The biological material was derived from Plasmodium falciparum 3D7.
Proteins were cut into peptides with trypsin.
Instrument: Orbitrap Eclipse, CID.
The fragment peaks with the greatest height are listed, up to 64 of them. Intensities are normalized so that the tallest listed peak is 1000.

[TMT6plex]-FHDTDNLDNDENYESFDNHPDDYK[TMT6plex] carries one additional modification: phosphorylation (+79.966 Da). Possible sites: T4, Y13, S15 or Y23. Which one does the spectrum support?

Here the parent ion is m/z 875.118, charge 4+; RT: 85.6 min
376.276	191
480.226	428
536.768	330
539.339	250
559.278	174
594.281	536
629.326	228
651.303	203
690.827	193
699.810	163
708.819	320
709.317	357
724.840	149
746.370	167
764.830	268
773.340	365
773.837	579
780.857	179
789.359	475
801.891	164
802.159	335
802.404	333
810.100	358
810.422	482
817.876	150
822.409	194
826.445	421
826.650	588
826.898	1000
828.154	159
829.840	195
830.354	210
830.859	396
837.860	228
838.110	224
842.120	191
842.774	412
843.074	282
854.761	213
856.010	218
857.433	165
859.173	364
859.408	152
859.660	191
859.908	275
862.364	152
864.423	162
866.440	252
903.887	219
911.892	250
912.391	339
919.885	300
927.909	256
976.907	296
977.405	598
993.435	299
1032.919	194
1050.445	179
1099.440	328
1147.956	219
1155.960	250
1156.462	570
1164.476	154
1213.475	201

With the modification at S15, the peptide reads [TMT6plex]-FHDTDNLDNDENYES[Phospho]FDNHPDDYK[TMT6plex]. It is S15, and not Y13, that fits y(10)²⁺ at 773.837 and b(13)²⁺ at 911.892. The ion evidence from y(2) at 539.339, y(7)²⁺ at 559.278 and y(5) at 866.440 matches a modified S15 and not a modification on Y23. Placement on S15 fits b(6)²⁺ at 480.226, b(8)²⁺ at 594.281 and y(10)²⁺ at 773.837; placement on T4 does not.

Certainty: 98%
Ions assigned:
mz,ion
376.28,y(1)
480.23,b(6)²⁺
536.77,b(7)²⁺
539.34,y(2)
559.28,y(7)²⁺
594.28,b(8)²⁺
629.33,b(3)
651.30,b(9)²⁺
699.81,b(10)-H2O²⁺
708.82,b(10)²⁺
709.32,b(10)²⁺ 13C
724.84,y(10)-H3PO4²⁺
764.83,b(11)-NH3²⁺
773.34,b(11)²⁺
773.84,y(10)²⁺
789.36,y(11)-H3PO4²⁺
829.84,y(11)-NH3²⁺
830.35,b(12)²⁺
830.86,b(12)²⁺ 13C
866.44,y(5)
911.89,b(13)²⁺
912.39,b(13)²⁺ 13C
919.89,y(12)²⁺
927.91,y(13)-H3PO4²⁺
976.91,y(13)²⁺
977.41,y(13)²⁺ 13C
1032.92,y(14)-NH3²⁺
1155.96,y(16)²⁺
1156.46,y(16)²⁺ 13C
1164.48,y(17)-H3PO4²⁺
1213.48,y(17)²⁺